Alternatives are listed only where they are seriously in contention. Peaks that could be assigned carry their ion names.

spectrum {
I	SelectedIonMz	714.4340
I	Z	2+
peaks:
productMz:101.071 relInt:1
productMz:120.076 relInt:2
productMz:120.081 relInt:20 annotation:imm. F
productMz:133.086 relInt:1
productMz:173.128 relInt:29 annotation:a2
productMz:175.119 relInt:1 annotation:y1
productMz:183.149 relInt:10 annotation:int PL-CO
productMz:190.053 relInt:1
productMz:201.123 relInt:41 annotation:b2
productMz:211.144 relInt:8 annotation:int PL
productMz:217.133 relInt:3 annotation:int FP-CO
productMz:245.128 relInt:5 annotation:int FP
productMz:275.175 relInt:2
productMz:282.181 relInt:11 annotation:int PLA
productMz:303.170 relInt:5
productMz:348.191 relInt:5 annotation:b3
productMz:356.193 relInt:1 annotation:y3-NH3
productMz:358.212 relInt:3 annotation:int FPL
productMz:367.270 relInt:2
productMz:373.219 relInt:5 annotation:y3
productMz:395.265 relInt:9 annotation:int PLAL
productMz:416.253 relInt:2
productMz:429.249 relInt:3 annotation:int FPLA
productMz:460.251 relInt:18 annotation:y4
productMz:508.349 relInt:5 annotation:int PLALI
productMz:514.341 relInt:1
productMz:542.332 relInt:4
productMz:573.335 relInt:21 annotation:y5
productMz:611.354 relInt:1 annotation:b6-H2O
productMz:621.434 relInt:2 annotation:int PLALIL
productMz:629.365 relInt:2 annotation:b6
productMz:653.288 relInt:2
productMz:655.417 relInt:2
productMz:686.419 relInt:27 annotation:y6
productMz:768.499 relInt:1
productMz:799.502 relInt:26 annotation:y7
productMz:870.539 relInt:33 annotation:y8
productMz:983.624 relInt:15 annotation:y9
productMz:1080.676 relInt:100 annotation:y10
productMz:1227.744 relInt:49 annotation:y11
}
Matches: {"TVFPLALILSPTR": "99%"}
Modified residues: none
Molecular formula: C68H114N16O17
Precursor error: -0.9 ppm
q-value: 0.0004
Neutral mass: 1426.853 Da
Stretches of unproven order: T1-V2, P11-T12

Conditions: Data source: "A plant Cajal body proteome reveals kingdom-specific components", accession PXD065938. Biological source: Nicotiana benthamiana. Recorded for this sample: material: leaf nuclear fractions and isolated Cajal bodies; extract: fluorescence-activated sorted nuclei and particles, crosslink reversed; method: label-free, Orbitrap Exploris 480, top20 HCD; pooled peak list. The peptides result from digestion with trypsin. Fragments with a clear isotope pattern were recalculated as singly charged ions.